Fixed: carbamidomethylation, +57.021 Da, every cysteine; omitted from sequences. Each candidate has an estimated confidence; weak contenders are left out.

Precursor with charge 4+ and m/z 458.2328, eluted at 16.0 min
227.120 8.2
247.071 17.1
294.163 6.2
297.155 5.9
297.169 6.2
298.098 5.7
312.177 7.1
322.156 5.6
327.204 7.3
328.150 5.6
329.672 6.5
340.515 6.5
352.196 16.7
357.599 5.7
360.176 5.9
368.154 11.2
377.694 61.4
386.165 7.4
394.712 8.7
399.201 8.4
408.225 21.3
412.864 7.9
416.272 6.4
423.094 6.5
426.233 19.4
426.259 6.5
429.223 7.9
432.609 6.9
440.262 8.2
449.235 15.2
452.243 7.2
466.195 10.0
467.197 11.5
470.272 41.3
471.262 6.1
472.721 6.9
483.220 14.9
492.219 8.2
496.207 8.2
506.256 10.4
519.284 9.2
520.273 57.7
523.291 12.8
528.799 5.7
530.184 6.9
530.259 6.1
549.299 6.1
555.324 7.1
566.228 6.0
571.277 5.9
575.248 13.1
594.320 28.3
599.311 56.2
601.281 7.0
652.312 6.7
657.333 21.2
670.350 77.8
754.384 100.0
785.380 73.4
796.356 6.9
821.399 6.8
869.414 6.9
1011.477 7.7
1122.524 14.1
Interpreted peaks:
y(2): 312.177
y(3): 449.235
y(4): 520.273
y(5): 657.333
y(6): 754.384
y(6)^2: 377.694
y(7): 869.414
y(9): 1011.477
y(9)^2: 506.256
y(11)^3: 412.864
b(5): 426.233
b(6): 523.291
b(7): 594.320
y(10)-17: 1122.524
b(5)-18: 408.225
internal-APQ: 297.155
internal-QAAD: 386.165
internal-HAHH: 483.220
Proposed peptide: APVSAPAPQAADPHAHHR
Estimated probability: 99%
Molecular formula: C79H120N28O23 | Theoretical neutral mass: 1828.9081 Da | Matched intensity: 42% | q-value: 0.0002 | Species: Caulobacter vibrioides | Cleavage: one end was not made by the enzyme | Residues the ladder does not order: A1-A5, P8-Q9, H17-R18

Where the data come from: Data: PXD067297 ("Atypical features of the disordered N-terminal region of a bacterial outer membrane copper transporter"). This one is from Caulobacter vibrioides NA1000. Sample details: strain: NA1000; medium: PYE. Digestion protease: trypsin. Tandem mass spectra were obtained on timsTOF Pro.